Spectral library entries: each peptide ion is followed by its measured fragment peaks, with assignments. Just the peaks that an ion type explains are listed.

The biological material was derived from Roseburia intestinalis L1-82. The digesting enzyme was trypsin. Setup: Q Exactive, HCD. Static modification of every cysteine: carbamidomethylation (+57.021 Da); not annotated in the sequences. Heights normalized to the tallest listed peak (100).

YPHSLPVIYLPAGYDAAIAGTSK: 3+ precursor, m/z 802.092
1221.611, 100 y13
907.503, 68 b8
1070.567, 50 b9
1053.520, 41 y11
611.309, 40 y13++
463.251, 34 y5
794.419, 34 b7
598.298, 25 b5
718.409, 25 y8
1183.651, 24 b10
1124.558, 24 y12
169.097, 23 int. PA
504.209, 22 int. PAGYD
226.118, 21 int. PAG
833.436, 20 y9
576.335, 19 y6
647.374, 17 y7
392.214, 17 y4
580.288, 13 b5-H2O
235.119, 12 int. PH
996.500, 11 y10
249.160, 10 int. IY-CO
234.145, 10 y2
454.256, 10 b8++
435.235, 9 int. PHSL
417.224, 9 y9++
389.182, 8 int. PAGY
889.493, 8 b8-H2O
1052.557, 8 b9-H2O
338.182, 8 int. HSL
225.098, 8 int. HS
197.128, 8 int. PV
879.509, 8 a8
277.155, 8 int. IY
535.787, 7 b9++
1203.601, 7 y13-H2O
1042.573, 7 a9
398.182, 7 b3
310.212, 6 int. LPV
570.302, 6 a5
575.246, 6 int. PAGYDA
335.192, 6 y3
169.133, 5 int. PV-CO
397.713, 5 b7++
631.356, 5 int. PHSLPV
776.408, 5 b7-H2O
485.214, 5 b4
473.276, 5 int. PVIY
445.244, 5 y5-H2O
258.108, 5 int. DAA
374.204, 5 y4-H2O
Estimated confidence: very high, 99%